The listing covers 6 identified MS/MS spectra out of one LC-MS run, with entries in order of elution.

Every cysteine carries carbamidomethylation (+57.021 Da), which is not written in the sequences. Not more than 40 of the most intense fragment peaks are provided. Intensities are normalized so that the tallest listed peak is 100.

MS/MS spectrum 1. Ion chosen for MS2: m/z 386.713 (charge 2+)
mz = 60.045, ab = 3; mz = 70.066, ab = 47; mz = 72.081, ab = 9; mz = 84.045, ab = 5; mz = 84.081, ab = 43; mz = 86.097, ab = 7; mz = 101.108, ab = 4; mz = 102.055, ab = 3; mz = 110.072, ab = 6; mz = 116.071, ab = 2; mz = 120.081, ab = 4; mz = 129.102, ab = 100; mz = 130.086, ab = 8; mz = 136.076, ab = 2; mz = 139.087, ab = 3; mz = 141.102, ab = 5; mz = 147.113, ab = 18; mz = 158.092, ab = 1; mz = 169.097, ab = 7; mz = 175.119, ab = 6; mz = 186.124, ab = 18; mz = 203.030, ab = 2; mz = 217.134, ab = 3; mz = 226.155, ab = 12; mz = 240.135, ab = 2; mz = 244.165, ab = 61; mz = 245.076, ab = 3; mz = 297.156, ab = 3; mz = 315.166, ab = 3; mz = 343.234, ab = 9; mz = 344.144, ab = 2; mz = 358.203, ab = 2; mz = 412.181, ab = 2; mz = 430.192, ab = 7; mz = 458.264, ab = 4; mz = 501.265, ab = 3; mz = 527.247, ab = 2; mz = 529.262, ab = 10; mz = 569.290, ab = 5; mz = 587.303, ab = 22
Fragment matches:
mz,ion
147.113,y1
244.165,y2
343.234,y3
458.264,y4
587.303,y5
358.203,y6(2+)
186.124,b2
315.166,b3
430.192,b4
529.262,b5
129.102,y1-H2O
130.086,y1-NH3
226.155,y2-H2O
569.290,y5-H2O
169.097,b2-NH3
297.156,b3-H2O
412.181,b4-H2O
501.265,a5
245.076,internal ED
344.144,internal EDV
70.066,Imm-P
72.081,Imm-V
84.045,Imm-E-H2O
84.081,Imm-K-NH3
101.108,Imm-K
102.055,Imm-E
Peptide candidates:
1) GKEDVPK (99%)
Matched intensity: 90%; Backbone bonds with an ion: 6 of 6; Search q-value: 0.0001; Precursor neutral mass: 771.411 Da

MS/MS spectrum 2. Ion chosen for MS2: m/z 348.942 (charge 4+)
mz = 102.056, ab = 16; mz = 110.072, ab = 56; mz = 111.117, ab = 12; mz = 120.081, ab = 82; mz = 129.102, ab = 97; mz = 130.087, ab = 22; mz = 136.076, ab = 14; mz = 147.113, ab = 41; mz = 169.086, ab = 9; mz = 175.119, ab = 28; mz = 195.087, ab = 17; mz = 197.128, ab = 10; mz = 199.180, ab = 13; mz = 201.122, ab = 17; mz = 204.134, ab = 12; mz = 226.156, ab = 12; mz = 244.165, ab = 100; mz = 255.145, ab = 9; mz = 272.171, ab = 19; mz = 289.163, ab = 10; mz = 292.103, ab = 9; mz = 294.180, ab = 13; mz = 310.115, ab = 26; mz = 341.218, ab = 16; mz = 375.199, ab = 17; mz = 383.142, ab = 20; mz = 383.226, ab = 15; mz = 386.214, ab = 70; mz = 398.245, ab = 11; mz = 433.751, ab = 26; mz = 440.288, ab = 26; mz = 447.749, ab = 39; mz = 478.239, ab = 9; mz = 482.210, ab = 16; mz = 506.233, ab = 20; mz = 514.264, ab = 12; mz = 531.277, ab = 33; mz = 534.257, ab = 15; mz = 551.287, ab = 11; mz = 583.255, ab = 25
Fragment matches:
mz,ion
147.113,y1
244.165,y2
440.288,y4
375.199,y7(2+)
531.277,b5
129.102,y1-H2O
130.087,y1-NH3
226.156,y2-H2O
294.180,internal PVP
310.115,internal DGH
110.072,Imm-H
Peptide candidates:
1) KISSDLDGHPVPK (90%)
Matched intensity: 43%; Backbone bonds with an ion: 5 of 12; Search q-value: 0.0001; Precursor neutral mass: 1391.739 Da

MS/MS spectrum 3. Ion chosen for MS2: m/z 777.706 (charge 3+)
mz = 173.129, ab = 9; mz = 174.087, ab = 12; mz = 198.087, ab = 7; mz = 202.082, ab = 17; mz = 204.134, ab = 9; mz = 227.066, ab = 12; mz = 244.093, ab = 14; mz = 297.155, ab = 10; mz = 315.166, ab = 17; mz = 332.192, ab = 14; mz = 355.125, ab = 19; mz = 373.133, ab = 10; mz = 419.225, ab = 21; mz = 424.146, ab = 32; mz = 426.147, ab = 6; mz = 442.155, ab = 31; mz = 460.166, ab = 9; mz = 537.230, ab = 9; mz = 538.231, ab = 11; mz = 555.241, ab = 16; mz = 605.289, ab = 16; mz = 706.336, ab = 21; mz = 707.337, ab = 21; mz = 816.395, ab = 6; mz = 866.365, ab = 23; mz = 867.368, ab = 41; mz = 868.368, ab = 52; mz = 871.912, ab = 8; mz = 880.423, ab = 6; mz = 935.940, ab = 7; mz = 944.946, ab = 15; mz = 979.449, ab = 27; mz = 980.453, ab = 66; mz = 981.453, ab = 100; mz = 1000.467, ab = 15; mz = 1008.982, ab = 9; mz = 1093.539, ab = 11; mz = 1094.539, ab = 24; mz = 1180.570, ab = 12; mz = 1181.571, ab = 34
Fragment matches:
mz,ion
816.395,y13(2+)
880.423,y14(2+)
944.946,y15(2+)
1008.982,y16(2+)
202.082,b2
315.166,b3
871.912,y14-NH3(2+)
935.940,y15-H2O(2+)
1000.467,y16-NH3(2+)
297.155,b3-H2O
555.241,b5-NH3
174.087,a2
Peptide candidates:
1) NSLQEQQEEEEEARKNLEK (90%)
Matched intensity: 17%; Backbone bonds with an ion: 5 of 18; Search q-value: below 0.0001; Precursor neutral mass: 2330.096 Da

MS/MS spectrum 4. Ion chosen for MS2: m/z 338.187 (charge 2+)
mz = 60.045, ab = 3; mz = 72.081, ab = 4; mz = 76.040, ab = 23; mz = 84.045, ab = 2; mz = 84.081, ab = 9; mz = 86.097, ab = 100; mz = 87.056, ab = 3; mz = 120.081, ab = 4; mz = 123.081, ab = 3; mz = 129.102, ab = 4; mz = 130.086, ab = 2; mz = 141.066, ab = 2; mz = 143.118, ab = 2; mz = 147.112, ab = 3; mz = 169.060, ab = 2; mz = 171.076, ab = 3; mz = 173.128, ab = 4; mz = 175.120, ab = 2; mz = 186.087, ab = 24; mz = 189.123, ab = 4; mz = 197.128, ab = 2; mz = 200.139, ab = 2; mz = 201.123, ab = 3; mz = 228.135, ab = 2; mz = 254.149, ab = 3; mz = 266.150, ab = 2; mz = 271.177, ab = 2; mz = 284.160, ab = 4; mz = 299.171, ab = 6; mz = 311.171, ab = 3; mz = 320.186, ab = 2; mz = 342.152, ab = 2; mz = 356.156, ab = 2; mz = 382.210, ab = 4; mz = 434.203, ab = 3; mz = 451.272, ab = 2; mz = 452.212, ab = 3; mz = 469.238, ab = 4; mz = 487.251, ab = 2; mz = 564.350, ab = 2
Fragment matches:
mz,ion
76.040,y1
189.123,y2
186.087,b2
299.171,b3
487.251,b5
169.060,b2-NH3
382.210,b4-H2O
469.238,b5-H2O
271.177,a3
173.128,internal SL-CO
200.139,internal NI-CO
201.123,internal SL
228.135,internal NI
60.045,Imm-S
86.097,Imm-L/I
87.056,Imm-N
Peptide candidates:
1) ANITSLG (90%)
Matched intensity: 73%; Backbone bonds with an ion: 4 of 6; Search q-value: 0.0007; Precursor neutral mass: 674.359 Da

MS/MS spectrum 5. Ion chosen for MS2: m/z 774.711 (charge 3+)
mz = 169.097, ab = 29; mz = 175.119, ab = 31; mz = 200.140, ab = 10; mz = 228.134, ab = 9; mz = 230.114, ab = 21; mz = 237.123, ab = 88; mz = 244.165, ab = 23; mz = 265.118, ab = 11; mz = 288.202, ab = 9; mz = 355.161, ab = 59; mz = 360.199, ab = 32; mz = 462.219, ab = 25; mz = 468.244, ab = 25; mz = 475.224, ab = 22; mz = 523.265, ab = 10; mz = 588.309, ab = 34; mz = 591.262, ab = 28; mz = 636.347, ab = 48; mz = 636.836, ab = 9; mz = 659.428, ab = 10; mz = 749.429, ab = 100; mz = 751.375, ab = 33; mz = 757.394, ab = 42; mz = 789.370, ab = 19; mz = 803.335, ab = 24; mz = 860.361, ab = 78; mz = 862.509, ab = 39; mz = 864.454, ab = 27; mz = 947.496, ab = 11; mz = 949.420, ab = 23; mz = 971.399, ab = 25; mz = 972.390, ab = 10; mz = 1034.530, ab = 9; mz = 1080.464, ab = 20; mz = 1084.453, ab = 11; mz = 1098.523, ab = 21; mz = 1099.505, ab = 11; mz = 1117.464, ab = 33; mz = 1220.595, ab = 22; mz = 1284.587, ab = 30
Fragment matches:
mz,ion
462.219,y4
591.262,y5
803.335,y7
860.361,y8
1117.464,y10
523.265,b6
636.347,b7
749.429,b8
862.509,b9
971.399,y9-NH3
Peptide candidates:
1) GLHGSALIINTQEQGPDEGEEK (90%)
Matched intensity: 37%; Backbone bonds with an ion: 9 of 21; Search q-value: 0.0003; Precursor neutral mass: 2321.111 Da

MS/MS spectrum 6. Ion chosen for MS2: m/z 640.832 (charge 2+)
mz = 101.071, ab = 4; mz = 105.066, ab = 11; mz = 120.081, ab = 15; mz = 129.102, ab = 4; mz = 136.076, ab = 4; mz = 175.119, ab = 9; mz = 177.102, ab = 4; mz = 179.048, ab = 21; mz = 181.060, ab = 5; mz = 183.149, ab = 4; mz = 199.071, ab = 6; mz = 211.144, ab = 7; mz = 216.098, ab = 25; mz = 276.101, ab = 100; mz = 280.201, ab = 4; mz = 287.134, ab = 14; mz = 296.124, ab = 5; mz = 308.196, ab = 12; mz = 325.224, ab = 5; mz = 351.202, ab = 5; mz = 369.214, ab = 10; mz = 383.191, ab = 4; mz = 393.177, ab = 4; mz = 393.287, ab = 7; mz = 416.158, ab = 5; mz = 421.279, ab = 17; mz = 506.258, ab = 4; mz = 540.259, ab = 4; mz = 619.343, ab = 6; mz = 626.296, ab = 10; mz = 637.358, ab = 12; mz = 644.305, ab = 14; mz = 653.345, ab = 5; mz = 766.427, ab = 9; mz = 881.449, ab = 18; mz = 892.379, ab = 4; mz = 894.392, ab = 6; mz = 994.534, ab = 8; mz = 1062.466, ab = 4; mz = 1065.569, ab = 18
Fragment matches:
mz,ion
179.048,y1
276.101,y2
644.305,y6
637.358,b6
416.158,y4-H2O
626.296,y6-H2O
199.071,b2-H2O
296.124,b3-H2O
393.177,b4-H2O
506.258,b5-H2O
619.343,b6-H2O
183.149,internal PL-CO
211.144,internal PL
308.196,internal PPL
369.214,internal PLGT
421.279,internal PPLL
Peptide candidates:
1) ESPPLLPLGTPC (90%)
Matched intensity: 55%; Backbone bonds with an ion: 3 of 11; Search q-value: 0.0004; Precursor neutral mass: 1279.649 Da

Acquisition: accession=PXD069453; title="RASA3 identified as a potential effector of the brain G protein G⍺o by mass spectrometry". The biological source of the sample is Mus musculus. Sample details: material: whole brain lysate immunoprecipitate; treatment: anti-Gαo IP, GTPγS; dose: 100 µM nucleotide; extract: gel plug in-gel tryptic digest. Enzymatic digestion was performed using trypsin. Acquired on Q Exactive Plus.